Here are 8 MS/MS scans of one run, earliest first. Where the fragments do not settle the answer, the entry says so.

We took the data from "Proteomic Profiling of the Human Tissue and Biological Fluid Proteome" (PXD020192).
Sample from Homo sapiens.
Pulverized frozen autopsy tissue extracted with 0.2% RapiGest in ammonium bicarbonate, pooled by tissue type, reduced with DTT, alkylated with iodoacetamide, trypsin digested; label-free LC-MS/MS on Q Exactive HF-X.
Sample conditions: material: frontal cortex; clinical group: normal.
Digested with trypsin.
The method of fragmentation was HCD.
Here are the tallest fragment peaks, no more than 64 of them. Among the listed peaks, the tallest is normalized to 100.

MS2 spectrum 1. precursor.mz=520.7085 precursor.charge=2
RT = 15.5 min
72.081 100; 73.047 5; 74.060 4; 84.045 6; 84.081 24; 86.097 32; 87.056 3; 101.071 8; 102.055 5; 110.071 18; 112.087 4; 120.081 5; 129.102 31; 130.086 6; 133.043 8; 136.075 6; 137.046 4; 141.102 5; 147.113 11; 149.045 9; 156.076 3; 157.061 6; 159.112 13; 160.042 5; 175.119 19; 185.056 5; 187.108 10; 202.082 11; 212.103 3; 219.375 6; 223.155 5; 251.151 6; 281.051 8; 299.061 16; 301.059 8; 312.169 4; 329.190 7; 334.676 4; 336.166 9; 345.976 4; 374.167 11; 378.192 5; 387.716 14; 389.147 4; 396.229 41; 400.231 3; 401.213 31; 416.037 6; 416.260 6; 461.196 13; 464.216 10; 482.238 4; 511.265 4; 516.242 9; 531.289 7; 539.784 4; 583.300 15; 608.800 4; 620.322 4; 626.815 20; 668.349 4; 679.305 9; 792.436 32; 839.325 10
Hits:
1. SNC(cam)YDPER: 0.85
Modifications: carbamidomethylation on C3
Molecular formula: C41H61N13O17S
Observed mass: 1039.402 Da
Labelled peaks:
72.081 100 <none>; 73.047 5 <none>; 74.060 4 <none>; 84.045 6 <immonium E-18>; 84.081 24 <none>; 86.097 32 <none>; 87.056 3 <immonium N>; 101.071 8 <none>; 102.055 5 <immonium E>; 110.071 18 <none>; 112.087 4 <immonium R-17>; 120.081 5 <none>; 129.102 31 <none>; 130.086 6 <none>; 133.043 8 <immonium C(cam)>; 136.075 6 <immonium Y>; 137.046 4 <none>; 141.102 5 <none>; 147.113 11 <none>; 149.045 9 <none>; 156.076 3 <none>; 157.061 6 <none>; 159.112 13 <none>; 160.042 5 <none>; 175.119 19 <y1>; 185.056 5 <b2-17>; 187.108 10 <none>; 202.082 11 <b2>; 212.103 3 <none>; 219.375 6 <none>; 223.155 5 <none>; 251.151 6 <none>; 281.051 8 <none>; 299.061 16 <none>; 301.059 8 <none>; 312.169 4 <none>; 329.190 7 <none>; 334.676 4 <none>; 336.166 9 <none>; 345.976 4 <none>; 374.167 11 <none>; 378.192 5 <none>; 387.716 14 <none>; 389.147 4 <none>; 396.229 41 <none>; 400.231 3 <none>; 401.213 31 <y3>; 416.037 6 <none>; 416.260 6 <none>; 461.196 13 <none>; 464.216 10 <none>; 482.238 4 <none>; 511.265 4 <none>; 516.242 9 <y4>; 531.289 7 <none>; 539.784 4 <none>; 583.300 15 <none>; 608.800 4 <none>; 620.322 4 <none>; 626.815 20 <none>; 668.349 4 <none>; 679.305 9 <y5>; 792.436 32 <none>; 839.325 10 <none>

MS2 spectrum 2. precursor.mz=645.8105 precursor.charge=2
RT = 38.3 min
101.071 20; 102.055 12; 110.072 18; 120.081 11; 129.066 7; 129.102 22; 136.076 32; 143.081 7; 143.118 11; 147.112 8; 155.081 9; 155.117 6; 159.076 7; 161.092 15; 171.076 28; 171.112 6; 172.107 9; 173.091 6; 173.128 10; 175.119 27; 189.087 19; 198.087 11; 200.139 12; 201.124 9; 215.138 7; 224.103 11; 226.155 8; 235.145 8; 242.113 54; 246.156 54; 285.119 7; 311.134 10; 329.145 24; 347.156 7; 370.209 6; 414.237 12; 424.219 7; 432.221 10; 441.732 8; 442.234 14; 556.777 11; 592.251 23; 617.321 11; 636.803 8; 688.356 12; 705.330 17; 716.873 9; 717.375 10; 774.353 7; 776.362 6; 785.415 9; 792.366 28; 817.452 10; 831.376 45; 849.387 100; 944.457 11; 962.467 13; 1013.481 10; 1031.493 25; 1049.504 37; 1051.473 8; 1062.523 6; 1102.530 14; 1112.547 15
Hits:
1. TSAS(-h2o)IGSLC(cam)ADAR: 0.75
Observed mass: 1289.606 Da
Labelled peaks:
101.071 20 <none>; 102.055 12 <none>; 110.072 18 <none>; 120.081 11 <none>; 129.066 7 <none>; 129.102 22 <none>; 136.076 32 <none>; 143.081 7 <none>; 143.118 11 <internal IG-28>; 147.112 8 <none>; 155.081 9 <none>; 155.117 6 <none>; 159.076 7 <internal SA>; 161.092 15 <a2>; 171.076 28 <b2-18>; 171.112 6 <internal IG>; 172.107 9 <none>; 173.091 6 <none>; 173.128 10 <internal SL-28>; 175.119 27 <y1>; 189.087 19 <b2>; 198.087 11 <none>; 200.139 12 <none>; 201.124 9 <internal SL>; 215.138 7 <none>; 224.103 11 <none>; 226.155 8 <none>; 235.145 8 <none>; 242.113 54 <b3-18>; 246.156 54 <y2>; 285.119 7 <none>; 311.134 10 <b4-18>; 329.145 24 <b4>; 347.156 7 <none>; 370.209 6 <none>; 414.237 12 <none>; 424.219 7 <b5-18>; 432.221 10 <y4>; 441.732 8 <none>; 442.234 14 <none>; 556.777 11 <none>; 592.251 23 <y5>; 617.321 11 <none>; 636.803 8 <prec-18^2>; 688.356 12 <none>; 705.330 17 <y6>; 716.873 9 <none>; 717.375 10 <none>; 774.353 7 <y7-18>; 776.362 6 <none>; 785.415 9 <none>; 792.366 28 <y7>; 817.452 10 <none>; 831.376 45 <y8-18>; 849.387 100 <y8>; 944.457 11 <y9-18>; 962.467 13 <y9>; 1013.481 10 <y10-18>; 1031.493 25 <y10>; 1049.504 37 <none>; 1051.473 8 <none>; 1062.523 6 <none>; 1102.530 14 <y11>; 1112.547 15 <none>

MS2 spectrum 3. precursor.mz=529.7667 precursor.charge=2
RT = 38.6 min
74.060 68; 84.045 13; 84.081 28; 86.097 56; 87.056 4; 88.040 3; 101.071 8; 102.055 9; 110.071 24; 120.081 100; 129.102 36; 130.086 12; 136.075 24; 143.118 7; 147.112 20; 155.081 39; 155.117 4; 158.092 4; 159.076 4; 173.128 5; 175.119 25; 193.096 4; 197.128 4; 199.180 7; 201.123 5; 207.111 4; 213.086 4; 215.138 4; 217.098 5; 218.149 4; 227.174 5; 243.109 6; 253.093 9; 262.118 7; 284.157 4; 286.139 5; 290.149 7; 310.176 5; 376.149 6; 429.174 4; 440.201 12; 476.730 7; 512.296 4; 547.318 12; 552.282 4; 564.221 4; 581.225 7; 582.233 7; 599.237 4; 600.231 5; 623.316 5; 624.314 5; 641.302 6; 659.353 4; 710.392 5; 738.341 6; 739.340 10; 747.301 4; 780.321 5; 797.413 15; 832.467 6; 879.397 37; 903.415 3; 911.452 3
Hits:
1. FNSYTLTGR: 0.70
Observed mass: 1057.519 Da
Labelled peaks:
74.060 68 <immonium T>; 84.045 13 <none>; 84.081 28 <none>; 86.097 56 <immonium L/I>; 87.056 4 <immonium N>; 88.040 3 <none>; 101.071 8 <none>; 102.055 9 <none>; 110.071 24 <none>; 120.081 100 <immonium F>; 129.102 36 <none>; 130.086 12 <none>; 136.075 24 <immonium Y>; 143.118 7 <none>; 147.112 20 <none>; 155.081 39 <none>; 155.117 4 <none>; 158.092 4 <y1-17>; 159.076 4 <none>; 173.128 5 <none>; 175.119 25 <y1>; 193.096 4 <none>; 197.128 4 <none>; 199.180 7 <none>; 201.123 5 <none>; 207.111 4 <none>; 213.086 4 <none>; 215.138 4 <none>; 217.098 5 <none>; 218.149 4 <none>; 227.174 5 <none>; 243.109 6 <none>; 253.093 9 <none>; 262.118 7 <b2>; 284.157 4 <none>; 286.139 5 <none>; 290.149 7 <none>; 310.176 5 <none>; 376.149 6 <none>; 429.174 4 <none>; 440.201 12 <none>; 476.730 7 <none>; 512.296 4 <none>; 547.318 12 <y5>; 552.282 4 <none>; 564.221 4 <none>; 581.225 7 <none>; 582.233 7 <none>; 599.237 4 <none>; 600.231 5 <none>; 623.316 5 <none>; 624.314 5 <none>; 641.302 6 <none>; 659.353 4 <none>; 710.392 5 <none>; 738.341 6 <none>; 739.340 10 <none>; 747.301 4 <none>; 780.321 5 <none>; 797.413 15 <y7>; 832.467 6 <none>; 879.397 37 <none>; 903.415 3 <none>; 911.452 3 <y8>

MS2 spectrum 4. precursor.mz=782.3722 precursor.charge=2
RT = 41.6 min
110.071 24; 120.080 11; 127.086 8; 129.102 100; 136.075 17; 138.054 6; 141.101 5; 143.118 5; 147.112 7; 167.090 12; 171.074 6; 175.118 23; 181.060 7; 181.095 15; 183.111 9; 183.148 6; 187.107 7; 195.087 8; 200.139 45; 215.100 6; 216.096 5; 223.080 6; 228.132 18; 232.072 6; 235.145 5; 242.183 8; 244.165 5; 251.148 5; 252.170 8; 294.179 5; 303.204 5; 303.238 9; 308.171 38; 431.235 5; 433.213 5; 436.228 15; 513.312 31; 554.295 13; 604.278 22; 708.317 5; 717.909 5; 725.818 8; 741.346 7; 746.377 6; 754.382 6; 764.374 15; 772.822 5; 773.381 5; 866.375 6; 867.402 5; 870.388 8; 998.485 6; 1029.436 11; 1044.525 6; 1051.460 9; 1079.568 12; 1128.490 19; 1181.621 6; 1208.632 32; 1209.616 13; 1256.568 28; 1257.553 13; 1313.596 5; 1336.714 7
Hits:
1. LH(cam)QVYFDAPTC(cam)R: 0.55
2. (cam)-LHQVYFDAPTC(cam)R: 0.15
Observed mass: 1562.730 Da
Labelled peaks (best match):
110.071 24 <immonium H>; 120.080 11 <immonium F>; 127.086 8 <none>; 129.102 100 <none>; 136.075 17 <immonium Y>; 138.054 6 <none>; 141.101 5 <none>; 143.118 5 <none>; 147.112 7 <none>; 167.090 12 <none>; 171.074 6 <none>; 175.118 23 <y1>; 181.060 7 <none>; 181.095 15 <none>; 183.111 9 <none>; 183.148 6 <none>; 187.107 7 <none>; 195.087 8 <none>; 200.139 45 <none>; 215.100 6 <none>; 216.096 5 <none>; 223.080 6 <none>; 228.132 18 <none>; 232.072 6 <none>; 235.145 5 <none>; 242.183 8 <none>; 244.165 5 <none>; 251.148 5 <none>; 252.170 8 <none>; 294.179 5 <none>; 303.204 5 <none>; 303.238 9 <none>; 308.171 38 <b2>; 431.235 5 <none>; 433.213 5 <none>; 436.228 15 <b3>; 513.312 31 <none>; 554.295 13 <none>; 604.278 22 <y5>; 708.317 5 <none>; 717.909 5 <none>; 725.818 8 <y11^2>; 741.346 7 <none>; 746.377 6 <none>; 754.382 6 <none>; 764.374 15 <none>; 772.822 5 <none>; 773.381 5 <none>; 866.375 6 <y7>; 867.402 5 <none>; 870.388 8 <none>; 998.485 6 <none>; 1029.436 11 <y8>; 1044.525 6 <none>; 1051.460 9 <none>; 1079.568 12 <none>; 1128.490 19 <y9>; 1181.621 6 <none>; 1208.632 32 <none>; 1209.616 13 <none>; 1256.568 28 <y10>; 1257.553 13 <none>; 1313.596 5 <none>; 1336.714 7 <none>

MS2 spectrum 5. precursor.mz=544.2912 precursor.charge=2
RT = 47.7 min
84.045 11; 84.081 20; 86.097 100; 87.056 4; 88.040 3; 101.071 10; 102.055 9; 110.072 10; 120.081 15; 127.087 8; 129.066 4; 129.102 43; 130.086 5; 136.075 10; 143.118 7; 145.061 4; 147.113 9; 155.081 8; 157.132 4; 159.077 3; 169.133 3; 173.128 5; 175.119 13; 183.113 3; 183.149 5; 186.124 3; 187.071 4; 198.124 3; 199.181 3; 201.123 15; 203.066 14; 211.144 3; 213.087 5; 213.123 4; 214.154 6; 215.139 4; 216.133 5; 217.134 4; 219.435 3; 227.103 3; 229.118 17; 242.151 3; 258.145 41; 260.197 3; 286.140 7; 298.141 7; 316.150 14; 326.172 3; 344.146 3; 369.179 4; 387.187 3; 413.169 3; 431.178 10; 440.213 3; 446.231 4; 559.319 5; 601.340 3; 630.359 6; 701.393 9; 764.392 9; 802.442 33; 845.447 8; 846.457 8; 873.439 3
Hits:
1. (cam)-DITAALAAER: 0.65
2. D(cam)ITAALAAER: 0.05
Observed mass: 1086.568 Da
Labelled peaks (best match):
84.045 11 <immonium E-18>; 84.081 20 <none>; 86.097 100 <immonium L/I>; 87.056 4 <none>; 88.040 3 <immonium D>; 101.071 10 <none>; 102.055 9 <immonium E>; 110.072 10 <none>; 120.081 15 <none>; 127.087 8 <none>; 129.066 4 <none>; 129.102 43 <none>; 130.086 5 <none>; 136.075 10 <none>; 143.118 7 <none>; 145.061 4 <a1>; 147.113 9 <none>; 155.081 8 <none>; 157.132 4 <none>; 159.077 3 <none>; 169.133 3 <none>; 173.128 5 <none>; 175.119 13 <y1>; 183.113 3 <none>; 183.149 5 <none>; 186.124 3 <none>; 187.071 4 <none>; 198.124 3 <none>; 199.181 3 <none>; 201.123 15 <none>; 203.066 14 <none>; 211.144 3 <none>; 213.087 5 <none>; 213.123 4 <none>; 214.154 6 <none>; 215.139 4 <none>; 216.133 5 <none>; 217.134 4 <none>; 219.435 3 <none>; 227.103 3 <none>; 229.118 17 <none>; 242.151 3 <none>; 258.145 41 <a2>; 260.197 3 <none>; 286.140 7 <b2>; 298.141 7 <none>; 316.150 14 <none>; 326.172 3 <none>; 344.146 3 <none>; 369.179 4 <b3-18>; 387.187 3 <b3>; 413.169 3 <none>; 431.178 10 <none>; 440.213 3 <b4-18>; 446.231 4 <y4>; 559.319 5 <y5>; 601.340 3 <none>; 630.359 6 <y6>; 701.393 9 <y7>; 764.392 9 <none>; 802.442 33 <y8>; 845.447 8 <none>; 846.457 8 <none>; 873.439 3 <none>

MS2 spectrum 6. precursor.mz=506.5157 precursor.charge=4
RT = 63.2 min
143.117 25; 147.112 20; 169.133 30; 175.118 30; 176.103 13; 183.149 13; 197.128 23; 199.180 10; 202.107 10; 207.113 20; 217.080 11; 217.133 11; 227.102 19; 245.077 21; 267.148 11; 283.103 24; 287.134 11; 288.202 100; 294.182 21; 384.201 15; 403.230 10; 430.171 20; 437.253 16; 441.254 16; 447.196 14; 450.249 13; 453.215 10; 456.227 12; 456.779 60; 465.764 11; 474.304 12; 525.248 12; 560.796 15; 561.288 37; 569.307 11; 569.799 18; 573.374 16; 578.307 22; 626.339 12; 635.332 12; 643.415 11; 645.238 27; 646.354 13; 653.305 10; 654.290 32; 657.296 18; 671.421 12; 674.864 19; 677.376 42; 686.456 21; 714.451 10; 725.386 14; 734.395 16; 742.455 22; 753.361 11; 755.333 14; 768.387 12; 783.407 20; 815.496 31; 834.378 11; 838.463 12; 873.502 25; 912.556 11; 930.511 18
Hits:
1. (cam)-QNFIDPLQNLHDKDLR: 0.65
Observed mass: 2022.034 Da
Labelled peaks:
143.117 25 <none>; 147.112 20 <none>; 169.133 30 <none>; 175.118 30 <y1>; 176.103 13 <none>; 183.149 13 <none>; 197.128 23 <none>; 199.180 10 <none>; 202.107 10 <none>; 207.113 20 <none>; 217.080 11 <none>; 217.133 11 <none>; 227.102 19 <none>; 245.077 21 <none>; 267.148 11 <none>; 283.103 24 <b2-17>; 287.134 11 <none>; 288.202 100 <y2>; 294.182 21 <none>; 384.201 15 <none>; 403.230 10 <y3>; 430.171 20 <b3-17>; 437.253 16 <none>; 441.254 16 <none>; 447.196 14 <b3>; 450.249 13 <y11^3>; 453.215 10 <none>; 456.227 12 <none>; 456.779 60 <none>; 465.764 11 <none>; 474.304 12 <none>; 525.248 12 <none>; 560.796 15 <y9-18^2>; 561.288 37 <y9-17^2>; 569.307 11 <none>; 569.799 18 <y9^2>; 573.374 16 <none>; 578.307 22 <none>; 626.339 12 <y10^2>; 635.332 12 <none>; 643.415 11 <none>; 645.238 27 <none>; 646.354 13 <y5>; 653.305 10 <none>; 654.290 32 <none>; 657.296 18 <b5-18>; 671.421 12 <none>; 674.864 19 <y11^2>; 677.376 42 <none>; 686.456 21 <none>; 714.451 10 <none>; 725.386 14 <none>; 734.395 16 <none>; 742.455 22 <none>; 753.361 11 <none>; 755.333 14 <b6-17>; 768.387 12 <none>; 783.407 20 <y6>; 815.496 31 <none>; 834.378 11 <none>; 838.463 12 <none>; 873.502 25 <none>; 912.556 11 <none>; 930.511 18 <none>

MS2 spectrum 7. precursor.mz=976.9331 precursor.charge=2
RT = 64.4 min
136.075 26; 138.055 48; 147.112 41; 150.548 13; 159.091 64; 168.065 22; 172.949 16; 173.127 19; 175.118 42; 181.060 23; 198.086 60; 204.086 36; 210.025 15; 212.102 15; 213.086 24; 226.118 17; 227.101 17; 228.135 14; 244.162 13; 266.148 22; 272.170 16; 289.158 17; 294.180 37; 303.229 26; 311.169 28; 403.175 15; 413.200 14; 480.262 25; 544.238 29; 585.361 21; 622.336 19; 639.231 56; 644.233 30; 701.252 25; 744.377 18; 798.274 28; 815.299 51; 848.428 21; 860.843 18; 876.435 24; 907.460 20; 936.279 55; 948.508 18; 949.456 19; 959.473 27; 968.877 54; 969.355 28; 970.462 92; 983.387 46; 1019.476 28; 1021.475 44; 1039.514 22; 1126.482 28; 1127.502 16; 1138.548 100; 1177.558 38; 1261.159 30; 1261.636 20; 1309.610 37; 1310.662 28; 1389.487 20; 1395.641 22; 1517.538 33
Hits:
1. C(cam)Q(-nh3)DKEGNPAPEYTWFK: 0.70
Observed mass: 1951.852 Da
Labelled peaks:
136.075 26 <immonium Y>; 138.055 48 <none>; 147.112 41 <y1>; 150.548 13 <none>; 159.091 64 <immonium W>; 168.065 22 <none>; 172.949 16 <none>; 173.127 19 <none>; 175.118 42 <none>; 181.060 23 <none>; 198.086 60 <none>; 204.086 36 <none>; 210.025 15 <none>; 212.102 15 <none>; 213.086 24 <none>; 226.118 17 <none>; 227.101 17 <none>; 228.135 14 <none>; 244.162 13 <none>; 266.148 22 <internal PAP>; 272.170 16 <none>; 289.158 17 <none>; 294.180 37 <y2>; 303.229 26 <none>; 311.169 28 <none>; 403.175 15 <none>; 413.200 14 <none>; 480.262 25 <y3>; 544.238 29 <none>; 585.361 21 <none>; 622.336 19 <none>; 639.231 56 <none>; 644.233 30 <b5>; 701.252 25 <b6>; 744.377 18 <y5>; 798.274 28 <b7-17>; 815.299 51 <b7>; 848.428 21 <none>; 860.843 18 <none>; 876.435 24 <none>; 907.460 20 <none>; 936.279 55 <none>; 948.508 18 <none>; 949.456 19 <none>; 959.473 27 <none>; 968.877 54 <none>; 969.355 28 <none>; 970.462 92 <y7>; 983.387 46 <b9>; 1019.476 28 <none>; 1021.475 44 <none>; 1039.514 22 <none>; 1126.482 28 <none>; 1127.502 16 <none>; 1138.548 100 <y9>; 1177.558 38 <none>; 1261.159 30 <none>; 1261.636 20 <none>; 1309.610 37 <y11>; 1310.662 28 <none>; 1389.487 20 <none>; 1395.641 22 <none>; 1517.538 33 <none>

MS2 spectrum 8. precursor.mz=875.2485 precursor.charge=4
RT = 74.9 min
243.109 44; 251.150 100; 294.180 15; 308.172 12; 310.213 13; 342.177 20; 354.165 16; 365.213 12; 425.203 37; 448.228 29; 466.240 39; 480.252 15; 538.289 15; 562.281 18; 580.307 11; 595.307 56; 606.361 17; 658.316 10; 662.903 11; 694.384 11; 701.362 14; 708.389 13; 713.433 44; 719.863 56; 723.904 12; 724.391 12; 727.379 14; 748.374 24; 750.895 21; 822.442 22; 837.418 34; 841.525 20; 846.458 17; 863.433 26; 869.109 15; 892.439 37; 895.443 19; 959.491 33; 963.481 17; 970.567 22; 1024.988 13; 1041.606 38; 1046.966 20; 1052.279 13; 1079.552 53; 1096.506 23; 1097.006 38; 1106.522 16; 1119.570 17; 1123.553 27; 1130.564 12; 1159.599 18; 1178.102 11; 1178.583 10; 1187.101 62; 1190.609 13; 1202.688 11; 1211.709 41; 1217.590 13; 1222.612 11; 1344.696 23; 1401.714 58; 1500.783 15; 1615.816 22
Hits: no reliable match
Observed mass: 3496.965 Da